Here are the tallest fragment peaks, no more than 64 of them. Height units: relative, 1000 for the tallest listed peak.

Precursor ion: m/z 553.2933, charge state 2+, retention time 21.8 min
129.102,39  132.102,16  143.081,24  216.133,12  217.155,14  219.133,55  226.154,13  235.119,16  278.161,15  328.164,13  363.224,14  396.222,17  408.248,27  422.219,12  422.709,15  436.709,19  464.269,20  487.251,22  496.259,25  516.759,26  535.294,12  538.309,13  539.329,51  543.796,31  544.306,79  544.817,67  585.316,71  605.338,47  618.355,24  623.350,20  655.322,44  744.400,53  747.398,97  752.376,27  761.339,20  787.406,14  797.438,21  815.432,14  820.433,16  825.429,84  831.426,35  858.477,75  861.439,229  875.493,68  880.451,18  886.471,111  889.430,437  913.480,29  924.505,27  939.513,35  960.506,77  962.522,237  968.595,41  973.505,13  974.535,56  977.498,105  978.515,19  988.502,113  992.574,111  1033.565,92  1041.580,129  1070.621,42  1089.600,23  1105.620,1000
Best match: KPM[Oxidation]QPGPHVV
Estimated probability: 0.99
Close rivals: none
Modifications: oxidation on M3
Mass error: -2.7 ppm
Share of listed intensity explained: 27%
Cleavages seen: 7 of 9
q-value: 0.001
Neutral mass: 1104.572 Da
Residues whose order the peaks leave open: M3-Q4, P5-G6
Identified fragments:
mz,ion
217.155,y2
226.154,b2
328.164,b6 2+
436.709,b8-NH3 2+
605.338,y6
655.322,b6
752.376,b7
861.439,a8
880.451,y8
889.430,b8
924.505,b9-CH4SO
960.506,a9
977.498,y9
988.502,b9

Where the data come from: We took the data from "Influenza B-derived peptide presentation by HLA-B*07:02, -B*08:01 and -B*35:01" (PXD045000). This sample is of Homo sapiens origin. The study identifies influenza B virus peptides presented by HLA-B*07:02, -B*08:01 and -B*35:01, using C1R B-lymphoblastoid cells transfected with each allele, infected with influenza B or left uninfected, and profiling HLA class I immunopeptidomes. This deposit holds the uninfected C1R.B*07:02 and C1R.B*35:01 samples, each split into 9 peptide fraction pools. Sample conditions: strain: C1R.B*07:02; material: B-lymphoblastoid cells; genotype: transfected with HLA-B*07:02; treatment: uninfected; extract: HLA class I peptides immunopurified with W6/32 antibody; fraction: pool 1. Protease digestion: not performed. The data come from Q Exactive.